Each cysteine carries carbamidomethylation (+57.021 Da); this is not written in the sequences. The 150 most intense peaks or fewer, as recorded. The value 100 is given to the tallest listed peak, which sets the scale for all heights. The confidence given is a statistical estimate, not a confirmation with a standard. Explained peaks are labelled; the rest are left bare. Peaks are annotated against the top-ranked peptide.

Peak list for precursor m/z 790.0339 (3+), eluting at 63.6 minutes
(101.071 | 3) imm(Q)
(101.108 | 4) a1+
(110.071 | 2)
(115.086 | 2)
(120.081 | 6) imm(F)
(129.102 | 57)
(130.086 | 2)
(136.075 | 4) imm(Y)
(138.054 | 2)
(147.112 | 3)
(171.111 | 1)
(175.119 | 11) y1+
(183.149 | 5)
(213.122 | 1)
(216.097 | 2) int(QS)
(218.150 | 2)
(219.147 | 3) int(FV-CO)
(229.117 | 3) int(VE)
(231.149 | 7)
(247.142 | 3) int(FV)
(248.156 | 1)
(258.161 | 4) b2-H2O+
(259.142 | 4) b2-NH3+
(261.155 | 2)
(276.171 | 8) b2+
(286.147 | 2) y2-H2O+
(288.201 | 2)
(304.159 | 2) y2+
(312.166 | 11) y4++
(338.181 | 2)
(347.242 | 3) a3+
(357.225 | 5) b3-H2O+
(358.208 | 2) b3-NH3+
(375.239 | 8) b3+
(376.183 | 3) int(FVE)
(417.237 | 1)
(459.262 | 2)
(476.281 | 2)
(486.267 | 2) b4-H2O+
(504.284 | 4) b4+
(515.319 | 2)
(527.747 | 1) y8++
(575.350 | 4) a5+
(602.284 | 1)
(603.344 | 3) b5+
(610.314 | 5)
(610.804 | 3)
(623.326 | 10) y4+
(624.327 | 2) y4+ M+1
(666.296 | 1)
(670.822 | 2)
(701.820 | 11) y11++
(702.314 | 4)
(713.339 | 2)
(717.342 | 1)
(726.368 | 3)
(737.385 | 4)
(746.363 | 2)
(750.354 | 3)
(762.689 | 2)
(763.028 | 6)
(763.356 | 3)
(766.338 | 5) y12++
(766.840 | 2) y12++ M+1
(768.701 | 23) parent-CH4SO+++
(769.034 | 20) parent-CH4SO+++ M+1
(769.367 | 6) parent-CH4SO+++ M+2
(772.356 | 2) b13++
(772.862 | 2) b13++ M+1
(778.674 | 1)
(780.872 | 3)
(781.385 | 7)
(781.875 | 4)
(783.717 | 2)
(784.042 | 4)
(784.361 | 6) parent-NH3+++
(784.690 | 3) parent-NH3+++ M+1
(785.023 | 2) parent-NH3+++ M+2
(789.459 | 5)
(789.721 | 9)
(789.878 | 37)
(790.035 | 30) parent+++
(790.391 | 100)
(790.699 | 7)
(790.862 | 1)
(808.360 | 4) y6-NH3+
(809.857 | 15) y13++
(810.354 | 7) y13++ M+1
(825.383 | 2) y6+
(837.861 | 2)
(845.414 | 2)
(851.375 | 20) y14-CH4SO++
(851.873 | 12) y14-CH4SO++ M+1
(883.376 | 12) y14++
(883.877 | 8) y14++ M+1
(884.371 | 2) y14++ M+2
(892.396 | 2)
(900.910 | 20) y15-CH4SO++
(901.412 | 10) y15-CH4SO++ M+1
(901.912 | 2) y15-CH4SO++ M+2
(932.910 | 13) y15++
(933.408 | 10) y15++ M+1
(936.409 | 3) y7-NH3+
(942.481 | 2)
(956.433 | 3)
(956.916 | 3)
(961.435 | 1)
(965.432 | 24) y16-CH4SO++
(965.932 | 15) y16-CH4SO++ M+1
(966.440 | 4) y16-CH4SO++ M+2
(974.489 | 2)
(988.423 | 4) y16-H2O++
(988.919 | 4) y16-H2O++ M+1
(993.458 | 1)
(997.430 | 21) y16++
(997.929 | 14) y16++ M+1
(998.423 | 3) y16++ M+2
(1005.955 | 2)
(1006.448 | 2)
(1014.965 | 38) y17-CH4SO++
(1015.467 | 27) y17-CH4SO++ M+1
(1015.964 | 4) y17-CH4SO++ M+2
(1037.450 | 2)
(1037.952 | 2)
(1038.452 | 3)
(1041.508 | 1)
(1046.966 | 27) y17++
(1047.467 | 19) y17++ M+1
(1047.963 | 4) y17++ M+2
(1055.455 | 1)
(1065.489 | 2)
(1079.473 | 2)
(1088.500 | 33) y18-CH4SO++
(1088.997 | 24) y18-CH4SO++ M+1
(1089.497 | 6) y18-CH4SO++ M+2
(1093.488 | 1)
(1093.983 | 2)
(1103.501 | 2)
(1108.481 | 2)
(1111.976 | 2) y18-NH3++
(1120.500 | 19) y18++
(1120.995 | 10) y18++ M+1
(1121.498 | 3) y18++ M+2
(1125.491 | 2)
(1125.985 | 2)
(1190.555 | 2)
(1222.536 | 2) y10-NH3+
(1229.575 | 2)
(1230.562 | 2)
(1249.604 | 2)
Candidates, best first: {"KFVEVM[Oxidation]SEYNATQSDYRER": "99%"}
Chemical formula: C101H154N28O36S
Protein's organism: Mus musculus
Observed mass: 2367.080 Da
Order taken from the database: Y9-A11, T12-Q13, S14-D15, Y16-R17

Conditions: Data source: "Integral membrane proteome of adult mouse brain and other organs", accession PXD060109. Sample source (organism): Mus musculus. Sample details: genotype: wild type; material: forebrain; extract: integral membrane fraction (carbonate-extracted); time: adult. enzyme=trypsin.